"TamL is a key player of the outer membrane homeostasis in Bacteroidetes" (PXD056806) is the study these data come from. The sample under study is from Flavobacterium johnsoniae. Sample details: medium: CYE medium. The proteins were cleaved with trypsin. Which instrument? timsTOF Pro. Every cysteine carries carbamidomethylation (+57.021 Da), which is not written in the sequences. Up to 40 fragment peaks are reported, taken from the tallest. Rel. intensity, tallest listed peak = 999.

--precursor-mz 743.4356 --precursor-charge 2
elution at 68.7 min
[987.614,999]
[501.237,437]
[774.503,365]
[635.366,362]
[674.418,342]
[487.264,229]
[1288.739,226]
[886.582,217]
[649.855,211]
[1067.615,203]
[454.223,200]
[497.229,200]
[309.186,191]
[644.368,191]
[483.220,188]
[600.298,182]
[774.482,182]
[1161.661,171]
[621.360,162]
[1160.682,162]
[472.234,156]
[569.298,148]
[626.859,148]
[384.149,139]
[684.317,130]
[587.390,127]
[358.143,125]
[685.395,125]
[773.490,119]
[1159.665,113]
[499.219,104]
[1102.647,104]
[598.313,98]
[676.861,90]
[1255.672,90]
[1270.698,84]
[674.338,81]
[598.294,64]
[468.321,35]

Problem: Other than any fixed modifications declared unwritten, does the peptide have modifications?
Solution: No reportable modification.

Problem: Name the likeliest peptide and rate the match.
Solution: VVQGDTIVSVSIIR
Match confidence: high, 99%

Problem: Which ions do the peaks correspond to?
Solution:
y5: 587.390
y6 +S: 674.418
y7 +V: 773.490
y8 +I: 886.582
y9 +T: 987.614
y10 +D: 1102.647
y11 +G: 1159.665
y12++ +Q: 644.368
b6: 600.298
y12-NH3: 1270.698
y12-H2O++: 635.366
y13-NH3++: 685.395

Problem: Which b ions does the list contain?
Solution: b6.

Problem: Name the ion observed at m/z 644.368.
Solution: The signal at m/z 644.368 corresponds to y12++, namely the last 12 residues (QGDTIVSVSIIR), charge 2+.

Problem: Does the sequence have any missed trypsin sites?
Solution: No missed sites.

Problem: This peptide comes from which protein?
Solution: peptidylprolyl isomerase (ppiA, Q8KRN3), residues 169 to 182.